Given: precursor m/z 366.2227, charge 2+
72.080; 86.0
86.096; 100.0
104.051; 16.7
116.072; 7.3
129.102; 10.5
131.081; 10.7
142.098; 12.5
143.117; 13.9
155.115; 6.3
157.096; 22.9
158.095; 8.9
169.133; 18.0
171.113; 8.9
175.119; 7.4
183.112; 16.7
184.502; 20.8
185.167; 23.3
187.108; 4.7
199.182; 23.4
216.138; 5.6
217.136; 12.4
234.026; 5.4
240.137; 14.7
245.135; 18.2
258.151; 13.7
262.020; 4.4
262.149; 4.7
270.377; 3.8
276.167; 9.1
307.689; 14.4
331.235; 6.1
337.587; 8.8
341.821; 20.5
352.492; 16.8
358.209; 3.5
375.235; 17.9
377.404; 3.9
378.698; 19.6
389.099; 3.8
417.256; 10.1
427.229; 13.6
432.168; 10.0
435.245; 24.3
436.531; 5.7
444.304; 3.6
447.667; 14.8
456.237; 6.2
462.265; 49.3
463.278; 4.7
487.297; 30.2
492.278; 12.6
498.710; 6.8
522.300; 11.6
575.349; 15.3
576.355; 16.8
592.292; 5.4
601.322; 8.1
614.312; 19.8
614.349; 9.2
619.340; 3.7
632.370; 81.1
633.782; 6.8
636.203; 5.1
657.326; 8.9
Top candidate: VGLSVTR (almost certain)
Formula: C31H58N10O10
Monoisotopic mass: 730.4337 Da
Matched intensity: 44%
Backbone bonds with an ion: 6 of 6
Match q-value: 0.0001
From protein: Peptidase (HFX_0164, I3R0Z5)
Protein positions: 194-200
What each peak is: immonium L/I = 86.096; immonium V = 72.080; y6 = 632.370; y4 = 462.265; b2 = 157.096; y3 = 375.235; y5 = 575.349; internal GL-CO = 143.117; a2 = 129.102; y2 = 276.167; y1-NH3 = 158.095; internal GL = 171.113; y1 = 175.119; internal SV = 187.108; y3-NH3 = 358.209

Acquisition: Sample from Haloferax mediterranei ATCC 33500. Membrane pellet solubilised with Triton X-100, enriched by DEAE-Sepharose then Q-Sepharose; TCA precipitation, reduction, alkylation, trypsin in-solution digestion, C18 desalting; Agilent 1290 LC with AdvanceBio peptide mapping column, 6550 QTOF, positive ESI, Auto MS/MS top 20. Recorded for this sample: strain: R-4 (ATCC 33500); material: membrane fraction (detergent micelles); genotype: wild type; treatment: anaerobic with 50 mM nitrate (denitrifying); time: 6 days anaerobic incubation; medium: 20% salt water with 0.5% yeast extract; extract: Triton X-100 solubilised membrane proteins; method: reversed-phase peptide LC, positive ESI QTOF, Auto MS/MS. The digestion used trypsin. MS2 fragmentation method: CID.